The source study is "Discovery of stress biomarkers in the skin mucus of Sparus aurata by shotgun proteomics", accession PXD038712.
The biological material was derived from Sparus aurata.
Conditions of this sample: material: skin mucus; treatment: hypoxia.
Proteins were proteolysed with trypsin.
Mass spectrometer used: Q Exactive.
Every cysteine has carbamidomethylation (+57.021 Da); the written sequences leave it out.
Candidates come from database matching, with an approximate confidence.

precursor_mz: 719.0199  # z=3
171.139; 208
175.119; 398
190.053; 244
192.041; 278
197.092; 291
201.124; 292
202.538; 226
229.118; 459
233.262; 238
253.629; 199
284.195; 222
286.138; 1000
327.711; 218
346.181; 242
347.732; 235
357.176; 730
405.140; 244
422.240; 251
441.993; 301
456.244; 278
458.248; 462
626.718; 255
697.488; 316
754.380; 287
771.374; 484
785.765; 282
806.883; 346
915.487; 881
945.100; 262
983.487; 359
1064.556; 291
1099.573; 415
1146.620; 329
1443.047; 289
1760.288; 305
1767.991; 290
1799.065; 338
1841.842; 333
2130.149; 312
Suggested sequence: [Acetyl]-ATAAVSAPAGCGPSPGSGTELVR (confidence 90%)
Modified residues: acetylation on the N-terminus; Calculated mass: 2154.0375 Da; Precursor error: +0.2 ppm; Explained intensity: 39%; Cleavages seen: 8 of 22; Protein: Mitogen-activated protein kinase (MAPK1, A0A671U9D9); Protein positions: 2-24; Measured neutral mass: 2154.038 Da; Residues whose order the peaks leave open: A1-A3, P8-G12, P13-S14, P15-V22
Annotated peaks:
  175.119 y1
  197.092 b2-H2O
  286.138 b3
  357.176 b4
  456.244 b5
  458.248 y9²⁺
  771.374 y16²⁺
  806.883 y17²⁺
  915.487 y9
  1099.573 y11